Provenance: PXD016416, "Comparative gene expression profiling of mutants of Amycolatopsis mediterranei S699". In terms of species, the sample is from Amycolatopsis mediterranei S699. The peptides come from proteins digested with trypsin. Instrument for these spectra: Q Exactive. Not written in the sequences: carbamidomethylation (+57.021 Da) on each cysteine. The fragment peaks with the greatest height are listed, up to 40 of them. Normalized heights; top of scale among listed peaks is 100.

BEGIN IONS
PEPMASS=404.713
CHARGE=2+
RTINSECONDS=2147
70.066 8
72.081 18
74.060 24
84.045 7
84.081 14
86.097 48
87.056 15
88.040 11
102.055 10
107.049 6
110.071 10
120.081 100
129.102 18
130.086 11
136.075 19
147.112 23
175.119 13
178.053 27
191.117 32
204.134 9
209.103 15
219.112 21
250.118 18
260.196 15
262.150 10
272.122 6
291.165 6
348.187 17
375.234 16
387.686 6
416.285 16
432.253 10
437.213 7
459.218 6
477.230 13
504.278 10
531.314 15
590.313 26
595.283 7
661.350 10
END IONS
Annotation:
- 147.112: y1 +K
- 204.134: y2 +G
- 291.165: y3 +S
- 348.187: y4 +G
- 477.230: y5 +E
- 590.313: y6 +L
- 661.350: y7 +A
- 219.112: b2 +FA
- 129.102: y1-H2O
- 130.086: y1-NH3
- 459.218: y5-H2O
- 191.117: a2
- 84.045: imm E-H2O
- 84.081: imm K-NH3
- 86.097: imm L/I
- 102.055: imm E
- 120.081: imm F
Potential peptides:
1. FALEGSGK - 99%
Monoisotopic mass: 807.4127 Da | Bond coverage: 7 of 7 | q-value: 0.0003 | Protein match: Uncharacterized protein (RAM_25510, A0A9R0NZP3) | Position in protein: 9-16 | Species: Amycolatopsis mediterranei